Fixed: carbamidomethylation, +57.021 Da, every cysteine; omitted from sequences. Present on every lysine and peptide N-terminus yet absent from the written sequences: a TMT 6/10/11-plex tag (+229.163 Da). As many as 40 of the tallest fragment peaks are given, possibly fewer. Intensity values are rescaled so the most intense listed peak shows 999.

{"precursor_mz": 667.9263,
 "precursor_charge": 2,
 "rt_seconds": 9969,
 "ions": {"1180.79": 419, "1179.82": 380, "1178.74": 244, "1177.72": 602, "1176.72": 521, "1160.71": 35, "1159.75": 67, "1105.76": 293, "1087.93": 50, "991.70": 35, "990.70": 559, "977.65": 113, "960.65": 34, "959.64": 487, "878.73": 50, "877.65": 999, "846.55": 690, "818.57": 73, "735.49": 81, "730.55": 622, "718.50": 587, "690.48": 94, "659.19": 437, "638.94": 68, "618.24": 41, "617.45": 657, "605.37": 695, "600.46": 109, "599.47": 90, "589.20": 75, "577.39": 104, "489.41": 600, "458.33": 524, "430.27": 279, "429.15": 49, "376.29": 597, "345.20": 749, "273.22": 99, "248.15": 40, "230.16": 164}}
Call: DIFLQLK
Assignment confidence: 99%
Modifications: only the fixed ones; Chemical formula: C58[13C]8H109N11[15N]2O15; Monoisotopic mass: 1333.8375 Da; Error: +0.4 ppm; Explained intensity: 73%; Bonds covered: 6 of 6; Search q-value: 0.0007; Species: Homo sapiens; Neutral mass: 1333.838 Da
Peak labels: [(376.29, "y(1) +K"), (489.41, "y(2) +L"), (617.45, "y(3) +Q"), (730.55, "y(4) +L"), (877.65, "y(5) +F"), (990.70, "y(6) +I"), (345.20, "b(1) +D"), (458.33, "b(2) +I"), (605.37, "b(3) +F"), (718.50, "b(4) +L"), (846.55, "b(5) +Q"), (959.64, "b(6) +L"), (599.47, "y(3)-H2O"), (600.46, "y(3)-NH3"), (430.27, "a(2)"), (577.39, "a(3)"), (690.48, "a(4)"), (818.57, "a(5)"), (659.19, "prec-H2O(2+)"), (878.73, "y(5) M+1"), (960.65, "b(6) M+1"), (991.70, "y(6) M+1")]

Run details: The material is from Homo sapiens. The study develops small-molecule molecular glues that reprogram the CRL4-CRBN E3 ligase to degrade the Treg transcription factor Helios. Global proteomics in Jurkat cells treated with DMSO (triplicate) or 1 µM of compound ALV1 or ALV2 for 4 hours assesses degradation selectivity, with all conditions multiplexed in one TMT 11-plex pool analysed as 24 fractions. Experimental condition: run type: fraction series; strain: Jurkat; material: cells; health: T-cell acute lymphoblastic leukemia cell line; time: 4 hours; tmt channels: vehicle (DMSO) x3, ALV1 1 µM, ALV2 1 µM; fraction: 24. The protease here was trypsin. Recorded with CID fragmentation (instrument: Orbitrap Fusion Lumos). Fragment m/z values are accurate only to about 0.5.